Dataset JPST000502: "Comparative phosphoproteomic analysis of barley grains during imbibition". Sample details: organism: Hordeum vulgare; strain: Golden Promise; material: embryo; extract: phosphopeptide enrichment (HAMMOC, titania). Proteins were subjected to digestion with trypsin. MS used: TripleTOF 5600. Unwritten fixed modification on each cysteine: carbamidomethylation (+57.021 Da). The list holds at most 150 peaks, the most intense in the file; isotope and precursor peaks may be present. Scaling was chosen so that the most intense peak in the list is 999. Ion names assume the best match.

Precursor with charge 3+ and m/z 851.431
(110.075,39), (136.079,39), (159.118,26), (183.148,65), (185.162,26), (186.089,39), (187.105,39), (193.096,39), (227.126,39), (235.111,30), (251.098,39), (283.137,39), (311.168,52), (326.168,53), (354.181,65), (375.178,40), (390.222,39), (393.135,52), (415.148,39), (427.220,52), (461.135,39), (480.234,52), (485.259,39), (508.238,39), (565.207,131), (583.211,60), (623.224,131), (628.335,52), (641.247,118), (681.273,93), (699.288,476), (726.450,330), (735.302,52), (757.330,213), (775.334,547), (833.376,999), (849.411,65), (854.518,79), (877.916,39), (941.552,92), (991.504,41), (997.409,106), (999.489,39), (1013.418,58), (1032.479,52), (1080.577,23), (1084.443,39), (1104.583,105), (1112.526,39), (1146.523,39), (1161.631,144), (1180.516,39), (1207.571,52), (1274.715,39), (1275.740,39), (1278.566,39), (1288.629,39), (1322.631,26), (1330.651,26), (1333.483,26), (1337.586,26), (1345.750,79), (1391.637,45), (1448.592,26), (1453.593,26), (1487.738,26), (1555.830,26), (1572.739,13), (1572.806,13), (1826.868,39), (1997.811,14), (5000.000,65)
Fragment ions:
y6 726.450
y10 1161.631
b9 997.409
y8 941.552
y12 1345.750
y7 854.518
b3 393.135
b13 1391.637
Imm-Y 136.079
y11 1274.715
b12 1278.566
b17 1826.868
y20++ 1080.577
Candidates, best first:
1) DYNYGAQGQPIAIGYSQPLLEVR | probable
Modified residues: none
Calculated monoisotopic mass: 2551.2707 Da
Cleavages seen: 8 of 22
Neutral mass: 2551.271 Da